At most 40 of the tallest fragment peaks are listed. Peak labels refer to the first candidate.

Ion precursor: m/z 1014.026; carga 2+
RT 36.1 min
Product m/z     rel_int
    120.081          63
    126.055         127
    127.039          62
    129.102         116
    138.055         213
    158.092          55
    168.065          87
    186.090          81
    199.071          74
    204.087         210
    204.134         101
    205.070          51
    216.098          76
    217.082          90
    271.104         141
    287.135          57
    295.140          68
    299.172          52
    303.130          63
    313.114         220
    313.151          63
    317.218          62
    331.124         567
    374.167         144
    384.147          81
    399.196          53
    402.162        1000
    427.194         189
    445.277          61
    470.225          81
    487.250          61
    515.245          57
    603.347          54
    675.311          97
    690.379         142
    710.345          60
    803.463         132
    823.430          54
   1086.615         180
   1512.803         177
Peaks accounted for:
129.102 → y1-H2O
199.071 → b2-H2O
204.134 → y2
216.098 → int. TN
217.082 → b2
287.135 → int. TNA
295.140 → int. PSQ-H2O
299.172 → int. NAI
303.130 → a3
313.114 → b3-H2O
313.151 → int. PSQ
317.218 → y3
331.124 → b3
374.167 → a4
384.147 → b4-H2O
402.162 → b4
427.194 → int. PSQN
445.277 → y5
487.250 → a5
515.245 → b5
603.347 → y7
690.379 → y8
803.463 → y9
1086.615 → y12
1512.803 → y16
Shortlist: {"DTNAIPSQNPSVISSAGAIGK": "near certain"}
PTMs: none | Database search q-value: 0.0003 | Observed mass: 2026.037 Da | Order taken from the database: D1-T2, P6-N9, P10-V12, S15-A16, G17-A18, G20-K21

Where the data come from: Sample conditions: organism: Alternaria alternata; material: resting conidia. The enzyme used for digestion was trypsin. MS instrument: Q Exactive.